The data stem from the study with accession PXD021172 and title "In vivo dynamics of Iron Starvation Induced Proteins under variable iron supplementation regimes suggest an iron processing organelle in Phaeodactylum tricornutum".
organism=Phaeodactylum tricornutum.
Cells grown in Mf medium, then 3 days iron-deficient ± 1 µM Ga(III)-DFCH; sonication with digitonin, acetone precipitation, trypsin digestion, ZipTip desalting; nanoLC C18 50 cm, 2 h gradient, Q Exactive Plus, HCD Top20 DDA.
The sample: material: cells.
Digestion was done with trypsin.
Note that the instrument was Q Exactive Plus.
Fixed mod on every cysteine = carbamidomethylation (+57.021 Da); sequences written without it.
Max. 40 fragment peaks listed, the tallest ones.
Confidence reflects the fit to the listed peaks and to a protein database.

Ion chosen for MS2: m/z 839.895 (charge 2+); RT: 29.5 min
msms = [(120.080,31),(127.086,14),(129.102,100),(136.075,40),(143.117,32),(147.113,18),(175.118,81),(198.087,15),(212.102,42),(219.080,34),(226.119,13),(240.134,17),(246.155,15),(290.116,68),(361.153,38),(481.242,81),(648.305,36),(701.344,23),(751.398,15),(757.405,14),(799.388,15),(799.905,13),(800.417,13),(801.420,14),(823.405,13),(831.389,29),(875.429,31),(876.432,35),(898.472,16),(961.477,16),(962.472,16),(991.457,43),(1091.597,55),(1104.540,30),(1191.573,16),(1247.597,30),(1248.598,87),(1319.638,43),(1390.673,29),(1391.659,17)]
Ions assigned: y1 (175.118); b3 (290.116); b4 (361.153); y6 (648.305); y8 (875.429); y12 (1247.597); b3-CH4SO (226.119)
Shortlist:
* AAM(ox)AAGSLDNLTSNNGR [fairly high]
Modifications: oxidation on M3
Monoisotopic mass: 1677.7740 Da
Intensity explained: 23%
Bond coverage: 6 of 16
Source protein: Carbamoyl-phosphate synthase (glutamine-hydrolyzing) (PTTT1_LOCUS19455, A0A8J9TBH4)
Residues: 716-732
Species: Phaeodactylum tricornutum
Neutral mass: 1677.775 Da
Stretches of unproven order: A1-M3, G6-D9, N10-L11, T12-G16